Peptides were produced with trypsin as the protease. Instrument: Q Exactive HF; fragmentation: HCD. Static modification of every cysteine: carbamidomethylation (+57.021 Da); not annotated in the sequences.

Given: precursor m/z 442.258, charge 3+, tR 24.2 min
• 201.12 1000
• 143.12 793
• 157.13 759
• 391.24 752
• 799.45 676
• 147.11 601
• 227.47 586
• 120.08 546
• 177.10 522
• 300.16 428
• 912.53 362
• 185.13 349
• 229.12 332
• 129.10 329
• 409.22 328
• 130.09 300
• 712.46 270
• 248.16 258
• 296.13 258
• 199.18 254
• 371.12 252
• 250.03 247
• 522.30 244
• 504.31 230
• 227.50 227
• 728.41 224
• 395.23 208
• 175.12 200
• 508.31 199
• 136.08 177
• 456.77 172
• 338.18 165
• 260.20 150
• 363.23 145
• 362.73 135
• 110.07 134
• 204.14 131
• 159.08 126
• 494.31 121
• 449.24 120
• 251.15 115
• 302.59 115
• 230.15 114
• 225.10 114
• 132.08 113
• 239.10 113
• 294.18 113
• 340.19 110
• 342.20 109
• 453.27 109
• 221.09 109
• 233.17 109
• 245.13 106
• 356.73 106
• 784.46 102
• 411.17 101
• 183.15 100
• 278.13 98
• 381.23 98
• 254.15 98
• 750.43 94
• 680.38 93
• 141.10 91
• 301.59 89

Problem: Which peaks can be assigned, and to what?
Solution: 147.11 y1+; 294.18 y2+; 391.24 y3+; 504.31 y4+; 728.41 y6+; 799.45 y7+; 912.53 y8+; 456.77 y8++; 185.13 b2+; 300.16 b3+; 129.10 y1-H2O+; 130.09 y1-NH3+; 395.23 b4-H2O+; 508.31 b5-H2O+; 157.13 a2+; 338.18 int SHL; 342.20 int DII; 409.22 int IASH; 110.07 Imm-H; 120.08 Imm-F

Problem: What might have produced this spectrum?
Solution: LADIIASHLPFK
Confidence: confident, 99%
Could also be: none in contention

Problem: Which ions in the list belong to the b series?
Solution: b2 and b3.

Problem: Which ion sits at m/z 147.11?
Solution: The peak at m/z 147.11 is assigned to y1+, which represents the last residue (K), charge 1+.

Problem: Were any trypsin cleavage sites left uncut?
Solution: There are none.

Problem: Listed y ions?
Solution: y1, y2, y3, y4, y6, y7 and y8.